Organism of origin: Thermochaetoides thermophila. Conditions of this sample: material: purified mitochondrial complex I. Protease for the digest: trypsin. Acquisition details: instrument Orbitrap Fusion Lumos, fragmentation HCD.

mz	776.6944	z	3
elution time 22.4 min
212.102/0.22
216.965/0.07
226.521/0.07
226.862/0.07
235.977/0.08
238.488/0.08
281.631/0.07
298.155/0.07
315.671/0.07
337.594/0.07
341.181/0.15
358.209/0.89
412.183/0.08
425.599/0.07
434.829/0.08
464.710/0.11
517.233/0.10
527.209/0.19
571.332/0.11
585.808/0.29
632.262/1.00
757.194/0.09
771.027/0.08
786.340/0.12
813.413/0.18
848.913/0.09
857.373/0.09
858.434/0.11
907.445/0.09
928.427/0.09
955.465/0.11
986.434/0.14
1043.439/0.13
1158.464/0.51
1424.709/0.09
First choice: GRSSEDPGAADDPSKEGSAGVPNK 0.90
Modifications: none
Calculated mass: 2327.0626 Da
Precursor error: -0.5 ppm
Matched intensity: 71%
Bond coverage: 9 of 23
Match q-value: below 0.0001
From protein: AAA+ ATPase domain-containing protein (CTHT_0001250, G0RZ07)
Organism: Chaetomium thermophilum
Measured neutral mass: 2327.061 Da
Ion assignments: 212.102 -> int. PN; 341.181 -> y(3)-NH3; 358.209 -> y(3); 412.183 -> int. PGAAD; 464.710 -> b(10)^2; 517.233 -> b(5); 527.209 -> int. PGAADD; 585.808 -> y(12)^2; 632.262 -> b(6); 771.027 -> precursor-NH3^3; 786.340 -> b(8); 848.913 -> y(18)^2; 857.373 -> b(9); 858.434 -> y(9); 1043.439 -> b(11); 1158.464 -> b(12)